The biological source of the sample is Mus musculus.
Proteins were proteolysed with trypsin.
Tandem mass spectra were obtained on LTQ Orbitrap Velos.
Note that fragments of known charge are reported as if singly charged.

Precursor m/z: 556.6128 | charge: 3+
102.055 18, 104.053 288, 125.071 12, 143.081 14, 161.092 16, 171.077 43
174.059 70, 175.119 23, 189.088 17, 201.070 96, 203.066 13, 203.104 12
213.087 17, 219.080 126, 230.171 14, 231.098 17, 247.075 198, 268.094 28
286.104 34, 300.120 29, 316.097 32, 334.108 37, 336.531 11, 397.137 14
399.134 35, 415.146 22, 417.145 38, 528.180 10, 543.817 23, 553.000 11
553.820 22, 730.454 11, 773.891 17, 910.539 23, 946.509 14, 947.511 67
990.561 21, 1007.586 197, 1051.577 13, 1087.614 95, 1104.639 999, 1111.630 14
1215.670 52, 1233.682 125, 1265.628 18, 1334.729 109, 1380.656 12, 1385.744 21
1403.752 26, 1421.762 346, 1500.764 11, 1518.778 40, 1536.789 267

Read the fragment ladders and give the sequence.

Given a precursor m/z of 556.6128 and a charge of 3+, the neutral mass equals 1666.817 Da.

y series, C-terminal end first, starting from the mass of water plus a proton (19.018):
y1 175.119: +156.101 = R
y 910.539: +735.420 = an unresolved gap
y 1007.586: +97.047 = P
y 1104.639: +97.053 = P
y 1233.682: +129.043 = E
y 1334.729: +101.047 = T
y 1421.762: +87.033 = S
y 1536.789: +115.027 = D
Spacing between the final y ion and MH+: 131.03 = M

Here is the b series, read from the N-terminus and starting from a proton (1.007):
b2 247.075: +246.068 = maybe D + M; order not shown
b3 334.108: +87.033 = S

Together the steps give MDSTEPP[735.420 Da]R, with each open stretch written as its mass.

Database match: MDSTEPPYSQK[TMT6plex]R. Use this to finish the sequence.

YSQK[TMT6plex] accounts for the 735.420 gap (calc. 735.412).
Total: 1666.819 Da calculated, 1666.817 Da from the precursor.

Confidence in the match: 99%
Assigned peaks: 175.119: y1 +R | 910.539: y5 | 1007.586: y6 +P | 1104.639: y7 +P | 1233.682: y8 +E | 1334.729: y9 +T | 1421.762: y10 +S | 1536.789: y11 +D | 247.075: b2 +MD | 334.108: b3 +S | 990.561: y6-NH3 | 1087.614: y7-NH3 | 543.817: y7-H2O^2+ | 1215.670: y8-H2O | 1403.752: y10-H2O | 1518.778: y11-H2O | 316.097: b3-H2O | 417.145: b4-H2O | 219.080: a2 | 161.092: internal-ST-CO | 171.077: internal-ST-H2O | 189.088: internal-ST | 203.066: internal-DS | 203.104: internal-TE-CO | 213.087: internal-TE-H2O | 231.098: internal-TE | 102.055: imm E | 104.053: imm M | 230.171: whole tag